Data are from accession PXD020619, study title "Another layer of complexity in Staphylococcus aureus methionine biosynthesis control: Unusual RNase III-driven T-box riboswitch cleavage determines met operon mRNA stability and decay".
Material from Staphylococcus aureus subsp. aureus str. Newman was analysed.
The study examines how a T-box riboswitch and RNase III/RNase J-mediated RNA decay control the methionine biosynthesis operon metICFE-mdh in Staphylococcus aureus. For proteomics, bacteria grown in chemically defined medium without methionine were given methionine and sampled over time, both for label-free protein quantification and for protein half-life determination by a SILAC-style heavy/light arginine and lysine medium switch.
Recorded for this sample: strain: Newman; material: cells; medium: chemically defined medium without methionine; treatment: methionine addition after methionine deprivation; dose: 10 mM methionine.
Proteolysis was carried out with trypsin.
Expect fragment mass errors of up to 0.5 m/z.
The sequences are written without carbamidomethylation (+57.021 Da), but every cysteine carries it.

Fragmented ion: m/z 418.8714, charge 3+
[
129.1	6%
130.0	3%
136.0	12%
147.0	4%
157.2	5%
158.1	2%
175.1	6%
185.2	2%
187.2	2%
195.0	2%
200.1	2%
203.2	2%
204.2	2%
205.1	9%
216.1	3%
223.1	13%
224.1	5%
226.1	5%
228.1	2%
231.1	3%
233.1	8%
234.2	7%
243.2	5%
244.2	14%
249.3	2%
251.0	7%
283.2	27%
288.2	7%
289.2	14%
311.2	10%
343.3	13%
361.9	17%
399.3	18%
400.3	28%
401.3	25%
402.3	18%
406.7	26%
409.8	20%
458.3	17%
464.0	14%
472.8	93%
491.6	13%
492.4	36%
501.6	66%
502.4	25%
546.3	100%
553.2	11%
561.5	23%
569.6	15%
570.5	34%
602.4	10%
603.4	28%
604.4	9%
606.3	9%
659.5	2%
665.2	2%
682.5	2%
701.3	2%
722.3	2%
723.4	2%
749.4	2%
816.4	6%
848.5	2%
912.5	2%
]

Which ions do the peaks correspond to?
147.0 -> y1 +K | 244.2 -> y2 +P | 343.3 -> y3 +V | 458.3 -> y4 +D | 816.4 -> y7 +NED | 472.8 -> y8^2+ +K | 546.3 -> y9^2+ +F | 311.2 -> b2 +YF | 553.2 -> b4 +KN | 399.3 -> b6^2+ +ED | 129.1 -> y1-H2O | 226.1 -> y2-H2O | 464.0 -> y8-H2O^2+ | 283.2 -> a2 | 136.0 -> immonium Y

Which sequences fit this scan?
YFKNEDDVPK
How sure: confident, 99%
Competing matches: none found

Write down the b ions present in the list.
b2, b4 and b6.